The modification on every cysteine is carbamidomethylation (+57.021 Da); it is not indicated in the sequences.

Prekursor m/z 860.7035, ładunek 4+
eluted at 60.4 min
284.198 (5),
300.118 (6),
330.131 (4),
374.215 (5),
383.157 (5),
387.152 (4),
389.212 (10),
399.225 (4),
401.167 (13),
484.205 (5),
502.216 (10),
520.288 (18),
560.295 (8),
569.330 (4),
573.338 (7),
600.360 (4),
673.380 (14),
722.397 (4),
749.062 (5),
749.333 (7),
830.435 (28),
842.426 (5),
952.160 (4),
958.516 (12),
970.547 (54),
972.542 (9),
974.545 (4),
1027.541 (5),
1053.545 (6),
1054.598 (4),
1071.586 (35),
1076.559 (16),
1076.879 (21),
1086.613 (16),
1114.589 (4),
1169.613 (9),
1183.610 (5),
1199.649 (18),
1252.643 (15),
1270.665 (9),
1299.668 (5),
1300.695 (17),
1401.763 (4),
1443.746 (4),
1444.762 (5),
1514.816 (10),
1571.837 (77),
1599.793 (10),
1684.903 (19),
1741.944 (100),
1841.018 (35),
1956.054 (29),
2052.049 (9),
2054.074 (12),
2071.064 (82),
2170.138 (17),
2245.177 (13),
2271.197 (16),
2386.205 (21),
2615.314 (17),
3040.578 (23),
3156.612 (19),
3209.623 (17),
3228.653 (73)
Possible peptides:
1. VLADGIQKTQDTVDDVGIGAEDIKKGAEAINQK (confidence 99%)
Modifications: none | Formula: C146H247N41O54 | Share of listed intensity explained: 61% | Backbone bonds with an ion: 22 of 32 | Neutral mass: 3438.785 Da | Stretches of unproven order: V1-L2, G5-I6, Q7-K8, T9-Q10, E21-D22, G26-E28, A29-I30, N31-K33
Fragment matches:
- 284.198: b3
- 330.131: int VDD
- 387.152: int DDVG
- 389.212: y3
- 399.225: b4
- 569.330: b6
- 573.338: y5
- 600.360: y11(2+)
- 722.397: y13(2+)
- 830.435: y8
- 958.516: y9
- 1027.541: y20-17(2+)
- 1054.598: b10
- 1076.559: y31(3+)
- 1086.613: y10
- 1169.613: b11
- 1252.643: b12-18
- 1270.665: b12
- 1299.668: y25-17(2+)
- 1514.816: y14
- 1571.837: y15
- 1599.793: b15
- 1684.903: y16
- 1741.944: y17
- 1841.018: y18
- 1956.054: y19
- 2054.074: y20-17
- 2071.064: y20
- 2170.138: y21
- 2271.197: y22
- 2386.205: y23
- 2615.314: y25
- 3156.612: y30
- 3209.623: y31-18

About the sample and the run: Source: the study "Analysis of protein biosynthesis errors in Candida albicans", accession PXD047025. The sample comes from Candida albicans. Recorded for this sample: strain: T0; genotype: wild type; material: cells; medium: YPD; time: exponential phase (OD 1.0-1.5). The proteins underwent trypsin digestion. MS/MS acquired on Q Exactive.